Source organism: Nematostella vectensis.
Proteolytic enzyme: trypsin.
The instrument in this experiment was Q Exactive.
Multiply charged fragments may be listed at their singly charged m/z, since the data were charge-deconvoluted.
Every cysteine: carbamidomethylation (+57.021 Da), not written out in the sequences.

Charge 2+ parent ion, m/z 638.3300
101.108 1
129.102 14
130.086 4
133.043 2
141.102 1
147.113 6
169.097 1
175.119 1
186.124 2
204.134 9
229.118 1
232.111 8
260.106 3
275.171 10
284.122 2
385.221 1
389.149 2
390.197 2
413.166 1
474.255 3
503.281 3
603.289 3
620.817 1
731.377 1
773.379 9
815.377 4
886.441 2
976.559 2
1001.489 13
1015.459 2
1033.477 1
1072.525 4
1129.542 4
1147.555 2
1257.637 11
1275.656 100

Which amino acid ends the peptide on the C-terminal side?
Lysine, symbol K.

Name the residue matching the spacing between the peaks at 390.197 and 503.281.
Spacing 113.084 -> leucine or isoleucine (L/I), residue mass 113.084.

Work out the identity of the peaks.
147.113,y1+ +K
204.134,y2+ +G
275.171,y3+ +A
390.197,y4+ +D
503.281,y5+ +L
385.221,b3+ +RVE
773.379,b7+
1001.489,b9+ +LD
1072.525,b10+ +A
1129.542,b11+ +G
129.102,y1-H2O+
130.086,y1-NH3+
186.124,y2-H2O+
1275.656,precursor+
101.108,imm(K)

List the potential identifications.
RVEVSSDLDAGK
Assignment confidence: 0.99

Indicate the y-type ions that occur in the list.
y1, y2, y3, y4 and y5.

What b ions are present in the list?
b3, b7, b9, b10 and b11.

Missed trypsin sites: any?
Yes: after R1 (1 in all).